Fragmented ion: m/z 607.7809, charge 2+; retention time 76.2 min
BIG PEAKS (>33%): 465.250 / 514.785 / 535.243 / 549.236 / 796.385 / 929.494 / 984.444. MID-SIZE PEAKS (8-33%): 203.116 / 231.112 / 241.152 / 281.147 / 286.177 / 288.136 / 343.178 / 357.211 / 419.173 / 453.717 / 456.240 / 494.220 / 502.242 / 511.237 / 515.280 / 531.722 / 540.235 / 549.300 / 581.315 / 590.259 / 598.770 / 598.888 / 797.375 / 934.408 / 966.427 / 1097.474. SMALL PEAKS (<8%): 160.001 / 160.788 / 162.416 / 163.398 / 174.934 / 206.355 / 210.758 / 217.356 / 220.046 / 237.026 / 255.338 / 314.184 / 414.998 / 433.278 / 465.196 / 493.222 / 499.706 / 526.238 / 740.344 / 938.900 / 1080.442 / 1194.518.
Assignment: MVGMGQKDSYV, probability 99%
Formula: C51H83N13O17S2 | Monoisotopic mass: 1213.5471 Da | Share of listed intensity explained: 33% | Bonds covered: 5 of 10 | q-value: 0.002 | Neutral mass: 1213.547 Da | Stretches of unproven order: M1-V2, G5-S9
Peaks accounted for: 231.112 b2, 281.147 y2, 288.136 b3, 419.173 b4, 465.196 y4-18, 494.220 int(KDSY), 540.235 b10-18(2+), 549.236 b10(2+), 598.770 p-18(2+), 796.385 y7, 934.408 b9, 966.427 y9-18, 984.444 y9, 1080.442 b10-17, 1097.474 b10

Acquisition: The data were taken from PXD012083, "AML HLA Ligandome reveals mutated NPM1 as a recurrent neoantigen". Source species: Homo sapiens. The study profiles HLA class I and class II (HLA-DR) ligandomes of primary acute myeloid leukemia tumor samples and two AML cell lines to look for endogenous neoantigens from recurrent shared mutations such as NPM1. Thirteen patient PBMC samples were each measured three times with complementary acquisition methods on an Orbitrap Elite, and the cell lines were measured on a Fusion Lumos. Sample details: material: peripheral blood mononuclear cells; clinical group: acute myeloid leukemia; extract: HLA-bound peptides (immunoprecipitation). Digestion: none; peptides measured without protease treatment. Note that fragmentation was by CID.